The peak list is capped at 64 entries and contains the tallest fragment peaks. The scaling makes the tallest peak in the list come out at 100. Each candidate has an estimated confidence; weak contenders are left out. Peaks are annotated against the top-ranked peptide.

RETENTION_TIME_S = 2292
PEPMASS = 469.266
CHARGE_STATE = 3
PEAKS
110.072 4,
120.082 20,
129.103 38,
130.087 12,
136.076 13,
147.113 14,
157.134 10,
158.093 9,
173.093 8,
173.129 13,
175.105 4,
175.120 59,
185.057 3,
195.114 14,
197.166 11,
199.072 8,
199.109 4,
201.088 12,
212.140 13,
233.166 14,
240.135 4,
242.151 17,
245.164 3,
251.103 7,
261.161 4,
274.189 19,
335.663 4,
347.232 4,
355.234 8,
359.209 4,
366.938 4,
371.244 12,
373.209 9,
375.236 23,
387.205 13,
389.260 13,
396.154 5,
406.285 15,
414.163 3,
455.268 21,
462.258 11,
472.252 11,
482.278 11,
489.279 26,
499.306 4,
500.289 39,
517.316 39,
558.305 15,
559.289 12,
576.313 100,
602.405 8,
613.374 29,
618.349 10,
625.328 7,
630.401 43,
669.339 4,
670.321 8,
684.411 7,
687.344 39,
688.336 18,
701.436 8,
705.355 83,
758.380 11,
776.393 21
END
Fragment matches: y1 = 175.120 | y2 = 274.189 | y3 = 375.236 | y4 = 489.279 | y5 = 576.313 | y6 = 705.355 | y7 = 776.393 | b3 = 389.260 | b4 = 517.316 | b5 = 630.401 | b6 = 701.436 | y1-17 = 158.093 | y4-17 = 472.252 | y5-18 = 558.305 | y5-17 = 559.289 | y6-18 = 687.344 | y7-18 = 758.380 | b3-18 = 371.244 | b4-18 = 499.306 | b4-17 = 500.289 | b5-17 = 613.374 | b6-17 = 684.411 | a5 = 602.405 | internal AE-28 = 173.093 | internal AE = 201.088 | internal FL-28 = 233.166 | internal LQ = 242.151 | internal FL = 261.161 | internal LQL = 355.234 | imm. F = 120.082
First choice: KFLQLAESNTVR
Reliability: confident
Mods: none
Bonds covered: 9 of 11
From protein: AMSH-like protease (STAMBPL1, Q96FJ0)
Residues: 278-289
Residues whose order the peaks leave open: K1-L3

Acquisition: The sample comes from Homo sapiens. For these spectra the fragmentation method was HCD.